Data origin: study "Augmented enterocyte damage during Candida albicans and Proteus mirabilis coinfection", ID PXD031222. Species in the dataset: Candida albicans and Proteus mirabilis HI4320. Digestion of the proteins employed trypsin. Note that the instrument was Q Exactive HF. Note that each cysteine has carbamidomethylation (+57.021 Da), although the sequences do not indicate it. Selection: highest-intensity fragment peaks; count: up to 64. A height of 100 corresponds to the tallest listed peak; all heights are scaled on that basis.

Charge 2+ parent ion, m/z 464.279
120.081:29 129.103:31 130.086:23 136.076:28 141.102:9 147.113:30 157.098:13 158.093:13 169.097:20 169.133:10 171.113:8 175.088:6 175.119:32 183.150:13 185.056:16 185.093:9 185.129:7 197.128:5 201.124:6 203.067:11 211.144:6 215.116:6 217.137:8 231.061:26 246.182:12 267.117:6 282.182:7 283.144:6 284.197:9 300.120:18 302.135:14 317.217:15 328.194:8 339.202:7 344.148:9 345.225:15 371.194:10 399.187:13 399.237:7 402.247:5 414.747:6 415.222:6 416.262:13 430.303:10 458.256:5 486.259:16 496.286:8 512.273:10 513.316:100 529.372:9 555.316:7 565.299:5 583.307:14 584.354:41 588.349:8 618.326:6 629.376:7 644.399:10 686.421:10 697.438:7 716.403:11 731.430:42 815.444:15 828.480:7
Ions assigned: 147.113 y1+ +K, 246.182 y2+ +V, 317.217 y3+ +A, 430.303 y4+ +L, 529.372 y5+ +V, 644.399 y6+ +D, 731.430 y7+ +S, 828.480 y8+ +P, 414.747 y8++, 197.128 b2+ +VP, 399.187 b4+ +SD, 129.103 y1-H2O+, 130.086 y1-NH3+, 169.133 a2+, 371.194 a4+, 284.197 int. VLA, 300.120 int. PSD, 302.135 int. SDV, 415.222 int. SDVL, 512.273 int. PSDVL, 583.307 int. PSDVLA
Putative peptide: VPSDVLAVK
Estimated confidence: 99%
Elemental formula: C42H74N10O13
Intensity explained: 34%
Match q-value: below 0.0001
From protein: Phosphoenolpyruvate carboxylase (ppc, B4F183)
Residues: 478-486
Species: Proteus mirabilis
Stretches of unproven order: none
Apparently also in the isolation window: DDIAPALGR (2+), giving 175.119 y1+, 231.061 b2+, 344.148 b3+, 345.225 y3+, 416.262 y4+, 513.316 y5+, 584.354 y6+, 697.438 y7+